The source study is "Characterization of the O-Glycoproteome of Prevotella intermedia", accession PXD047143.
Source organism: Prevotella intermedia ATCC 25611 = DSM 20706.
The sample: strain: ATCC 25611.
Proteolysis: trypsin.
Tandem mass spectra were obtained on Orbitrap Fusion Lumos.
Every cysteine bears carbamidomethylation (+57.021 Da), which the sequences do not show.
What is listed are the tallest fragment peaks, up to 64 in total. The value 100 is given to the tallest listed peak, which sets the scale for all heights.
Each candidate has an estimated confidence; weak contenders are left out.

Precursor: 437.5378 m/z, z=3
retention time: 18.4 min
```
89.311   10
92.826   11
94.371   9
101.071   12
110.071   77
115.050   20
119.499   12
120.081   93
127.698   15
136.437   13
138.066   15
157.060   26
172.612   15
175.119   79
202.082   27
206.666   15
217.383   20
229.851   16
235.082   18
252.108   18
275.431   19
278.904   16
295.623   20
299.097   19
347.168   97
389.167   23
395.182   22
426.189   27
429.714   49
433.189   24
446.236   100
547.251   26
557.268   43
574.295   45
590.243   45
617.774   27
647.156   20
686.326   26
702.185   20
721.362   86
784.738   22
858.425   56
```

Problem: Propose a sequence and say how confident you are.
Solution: SNNHHFQVGDR [99%]

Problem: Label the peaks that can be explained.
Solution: y1 175.12, y3 347.17, y4 446.24, y5 574.30, y6 721.36, y7 858.43, y7(2+) 429.71, b2 202.08, b5 590.24, b5(2+) 295.62, b7(2+) 433.19, y5-NH3 557.27, b3-NH3 299.10, int. NH 252.11, int. NHH 389.17, Q immonium 101.07, H immonium 110.07, F immonium 120.08

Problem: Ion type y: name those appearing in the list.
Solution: y1, y3, y4, y5, y6 and y7.

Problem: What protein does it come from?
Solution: Transporter (CTM62_03300, A0A2D3L5V1), residues 345 to 355 (shared; other genes: 10).